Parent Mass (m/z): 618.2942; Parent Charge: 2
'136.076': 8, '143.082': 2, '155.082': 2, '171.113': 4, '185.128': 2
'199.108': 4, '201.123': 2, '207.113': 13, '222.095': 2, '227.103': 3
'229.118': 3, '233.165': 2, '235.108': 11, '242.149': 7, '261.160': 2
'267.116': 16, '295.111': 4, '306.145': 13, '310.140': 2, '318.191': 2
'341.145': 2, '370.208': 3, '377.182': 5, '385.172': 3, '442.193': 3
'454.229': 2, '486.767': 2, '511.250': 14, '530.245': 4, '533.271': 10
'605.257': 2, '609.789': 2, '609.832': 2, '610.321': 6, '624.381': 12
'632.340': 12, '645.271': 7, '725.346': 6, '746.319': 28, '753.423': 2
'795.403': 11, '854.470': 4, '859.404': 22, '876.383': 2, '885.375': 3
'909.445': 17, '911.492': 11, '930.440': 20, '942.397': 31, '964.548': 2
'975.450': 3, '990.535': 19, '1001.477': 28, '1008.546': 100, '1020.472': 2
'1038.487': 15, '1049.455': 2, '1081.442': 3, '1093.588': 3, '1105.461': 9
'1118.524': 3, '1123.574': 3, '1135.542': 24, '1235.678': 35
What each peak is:
136.076  Imm-Y
185.128  y1
207.113  a2
235.108  b2
306.145  b3
377.182  b4
530.245  y4
645.271  y5
746.319  y6
859.404  y7
930.440  y8
1001.477  y9
Top hit: AYAALTDEESR[+10.0083]
Reliability: 99%
Other contenders: none in contention
Precursor mass error: +2.7 ppm
Matched intensity: 27%
Backbone bonds with an ion: 7 of 10
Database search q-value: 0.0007
Protein match: Translocation protein SEC63 homolog (SEC63, Q9UGP8)
Position in protein: 148-158
Residues whose order the peaks leave open: A1-Y2, E8-S10

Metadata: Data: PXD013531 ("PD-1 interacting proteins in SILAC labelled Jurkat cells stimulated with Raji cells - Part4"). Material from Homo sapiens was analysed. Digestion was done with trypsin. The peptides were measured on Orbitrap Fusion Lumos. Fragments with a clear isotope pattern were recalculated as singly charged ions.